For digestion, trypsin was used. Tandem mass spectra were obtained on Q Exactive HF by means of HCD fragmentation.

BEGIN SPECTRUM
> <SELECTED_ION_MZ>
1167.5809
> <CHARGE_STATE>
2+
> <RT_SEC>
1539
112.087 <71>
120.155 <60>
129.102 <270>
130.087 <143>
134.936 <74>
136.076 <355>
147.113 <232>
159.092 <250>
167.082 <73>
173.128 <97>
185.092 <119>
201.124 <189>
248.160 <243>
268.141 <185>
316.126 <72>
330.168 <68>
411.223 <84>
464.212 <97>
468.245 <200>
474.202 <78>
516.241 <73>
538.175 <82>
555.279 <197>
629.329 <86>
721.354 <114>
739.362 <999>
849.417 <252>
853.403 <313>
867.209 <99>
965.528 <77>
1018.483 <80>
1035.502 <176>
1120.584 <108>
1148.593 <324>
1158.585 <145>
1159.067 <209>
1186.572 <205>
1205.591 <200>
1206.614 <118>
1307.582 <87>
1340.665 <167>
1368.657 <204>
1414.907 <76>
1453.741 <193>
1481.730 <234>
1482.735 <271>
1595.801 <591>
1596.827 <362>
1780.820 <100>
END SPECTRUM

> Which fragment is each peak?
y1: 147.113
y2: 248.160
y3: 411.223
y4: 468.245
y5: 555.279
y7: 739.362
y8: 853.403
y11: 1186.572
b2: 268.141
b8: 849.417
b9: 1035.502
b10: 1148.593
b11: 1205.591
b12: 1368.657
b13: 1481.730
b14: 1595.801
y1-H2O: 129.102
y1-NH3: 130.087
y7-H2O: 721.354
b9-NH3: 1018.483
a10: 1120.584
a12: 1340.665
p-H2O^2: 1158.585
p-NH3^2: 1159.067
internal PS-H2O: 167.082
internal PS: 185.092
immonium R-NH3: 112.087
immonium Y: 136.076
immonium W: 159.092
b13+i: 1482.735

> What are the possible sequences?
  [Gln->pyro-Glu]-QRPGQGLEWIGYINPSSGYTK - firm, 99%

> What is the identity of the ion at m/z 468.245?
At m/z 468.245: y4, corresponding to the last 4 residues (GYTK), charge 1+.

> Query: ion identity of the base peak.
The annotation at m/z 739.362 is y7, which stands for the last 7 residues (PSSGYTK), charge 1+.

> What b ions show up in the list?
b2, b8, b9, b10, b11, b12, b13 and b14.

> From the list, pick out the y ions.
y1, y2, y3, y4, y5, y7, y8 and y11.